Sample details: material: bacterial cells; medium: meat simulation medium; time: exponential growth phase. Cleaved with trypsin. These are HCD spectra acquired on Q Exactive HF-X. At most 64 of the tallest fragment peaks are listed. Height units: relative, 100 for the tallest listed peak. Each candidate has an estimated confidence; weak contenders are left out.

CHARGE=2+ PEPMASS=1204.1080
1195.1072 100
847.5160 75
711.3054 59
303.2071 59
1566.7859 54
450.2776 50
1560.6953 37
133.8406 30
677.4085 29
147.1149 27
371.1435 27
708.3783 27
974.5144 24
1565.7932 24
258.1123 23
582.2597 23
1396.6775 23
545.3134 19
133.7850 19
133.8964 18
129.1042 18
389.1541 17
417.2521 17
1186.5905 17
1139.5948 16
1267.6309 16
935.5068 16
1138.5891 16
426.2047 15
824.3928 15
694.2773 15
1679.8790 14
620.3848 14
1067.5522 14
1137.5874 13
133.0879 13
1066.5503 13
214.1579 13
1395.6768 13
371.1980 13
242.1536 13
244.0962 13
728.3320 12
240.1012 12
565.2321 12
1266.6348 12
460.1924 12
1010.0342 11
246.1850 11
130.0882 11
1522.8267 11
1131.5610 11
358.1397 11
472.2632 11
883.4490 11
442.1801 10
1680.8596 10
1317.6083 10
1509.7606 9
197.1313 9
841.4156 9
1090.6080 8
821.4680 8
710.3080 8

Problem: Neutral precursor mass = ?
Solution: The expression (m/z − 1.00728) × 2 evaluates to 2406.201 Da.

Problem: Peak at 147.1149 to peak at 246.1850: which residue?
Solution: A gap of 99.0701 fits valine (V), residue mass 99.0684.

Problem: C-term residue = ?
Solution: K (lysine).

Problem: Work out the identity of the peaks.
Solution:
147.1149: y1+
246.1850: y2+
303.2071: y3+
450.2776: y4+
620.3848: y6+
677.4085: y7+
847.5160: y9+
1090.6080: y11+
1522.8267: y14+
974.5144: y18++
1010.0342: y19++
1139.5948: y21++
258.1123: b2+
389.1541: b3+
460.1924: b4+
1317.6083: b11+
1560.6953: b13+
129.1042: y1-H2O+
130.0882: y1-NH3+
1066.5503: y20-H2O++
240.1012: b2-H2O+
371.1435: b3-H2O+
442.1801: b4-H2O+
1195.1072: precursor-H2O++
244.0962: internal QD
426.2047: internal PNVD

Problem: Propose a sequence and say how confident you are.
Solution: EQMAPNVDRFEQDGLGGLFGVK - 99%

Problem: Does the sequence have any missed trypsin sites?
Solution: The count is 1, after R9.